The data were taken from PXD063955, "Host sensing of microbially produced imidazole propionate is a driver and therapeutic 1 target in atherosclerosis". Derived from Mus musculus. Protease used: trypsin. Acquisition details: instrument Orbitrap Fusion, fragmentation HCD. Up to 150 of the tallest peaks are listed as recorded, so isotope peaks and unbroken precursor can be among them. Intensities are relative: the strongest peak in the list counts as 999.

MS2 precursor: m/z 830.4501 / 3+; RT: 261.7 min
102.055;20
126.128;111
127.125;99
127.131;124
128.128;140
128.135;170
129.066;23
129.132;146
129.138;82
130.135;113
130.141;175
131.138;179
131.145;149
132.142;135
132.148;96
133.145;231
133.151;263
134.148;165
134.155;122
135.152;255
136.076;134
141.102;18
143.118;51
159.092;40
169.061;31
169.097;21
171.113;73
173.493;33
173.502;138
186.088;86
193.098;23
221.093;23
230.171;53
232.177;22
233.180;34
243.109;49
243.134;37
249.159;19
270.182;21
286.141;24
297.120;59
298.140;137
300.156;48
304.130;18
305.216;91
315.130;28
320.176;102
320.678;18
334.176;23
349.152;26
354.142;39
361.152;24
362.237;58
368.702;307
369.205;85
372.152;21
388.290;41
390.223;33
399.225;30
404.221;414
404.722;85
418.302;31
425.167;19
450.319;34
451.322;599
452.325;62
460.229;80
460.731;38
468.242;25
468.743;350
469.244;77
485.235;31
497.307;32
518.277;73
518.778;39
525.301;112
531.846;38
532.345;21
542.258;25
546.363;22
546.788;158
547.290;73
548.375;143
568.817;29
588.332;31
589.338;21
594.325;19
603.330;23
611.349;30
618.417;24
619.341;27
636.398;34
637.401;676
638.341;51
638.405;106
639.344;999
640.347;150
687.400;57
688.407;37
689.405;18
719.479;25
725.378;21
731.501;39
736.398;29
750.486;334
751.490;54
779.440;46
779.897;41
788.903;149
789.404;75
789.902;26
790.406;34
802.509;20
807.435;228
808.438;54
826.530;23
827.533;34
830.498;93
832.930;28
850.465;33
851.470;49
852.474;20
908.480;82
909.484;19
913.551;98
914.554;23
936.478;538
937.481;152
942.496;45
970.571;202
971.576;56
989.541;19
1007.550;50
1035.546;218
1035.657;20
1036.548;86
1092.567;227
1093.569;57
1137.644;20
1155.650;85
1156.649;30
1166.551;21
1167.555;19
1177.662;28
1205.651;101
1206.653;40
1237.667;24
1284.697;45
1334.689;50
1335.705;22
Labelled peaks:
mz,ion
451.322,y1
637.401,y2
750.486,y3
913.551,y4
970.571,y5
1155.650,y7
1284.697,y8
362.237,b1
525.301,b2
639.344,b3
736.398,b4
807.435,b5
936.478,b6
1035.546,b7
1092.567,b8
1205.651,b9
1334.689,b10
497.307,a2
611.349,a3
779.440,a5
908.480,a6
1007.550,a7
1177.662,a9
141.102,internal PA-CO
143.118,internal GL-CO
169.097,internal PA
171.113,internal GL
186.088,internal GQ
193.098,internal GY-CO
221.093,internal GY
243.109,internal GQG
243.134,internal LE
270.182,internal VGL
286.141,internal EVG
297.120,internal EGQ-H2O
298.140,internal PAE
300.156,internal AEV
315.130,internal EGQ
334.176,internal GYL
349.152,internal QGY
372.152,internal EGQG
399.225,internal EVGL
102.055,imm E
136.076,imm Y
159.092,imm W
305.216,cleaved tag
126.128,reporter ion
127.125,reporter ion
127.131,reporter ion
128.128,reporter ion
128.135,reporter ion
129.132,reporter ion
129.138,reporter ion
130.135,reporter ion
130.141,reporter ion
131.138,reporter ion
131.145,reporter ion
132.142,reporter ion
132.148,reporter ion
133.145,reporter ion
133.151,reporter ion
134.148,reporter ion
134.155,reporter ion
135.152,reporter ion
452.325,y1 isotope
638.405,y2 isotope
640.347,b3 isotope
751.490,y3 isotope
808.438,b5 isotope
909.484,a6 isotope
914.554,y4 isotope
937.481,b6 isotope
971.576,y5 isotope
1036.548,b7 isotope
1093.569,b8 isotope
1156.649,y7 isotope
1206.653,b9 isotope
First choice: [+304.2071]-GYNPAEVGLEGQGYLWK[+304.2071], almost certain, 99%
Modified residues: a TMTpro tag on the N-terminus and a TMTpro tag on K17
Molecular formula: C103[13C]14H175N23[15N]4O32
Error: +1.5 ppm
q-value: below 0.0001
Protein match: Translation initiation factor eIF2B subunit epsilon (Eif2b5, Q8CHW4)
Protein positions: 478-494
Species: Mus musculus
Neutral mass: 2488.328 Da
Order not fixed by the main ion series: G11-Q12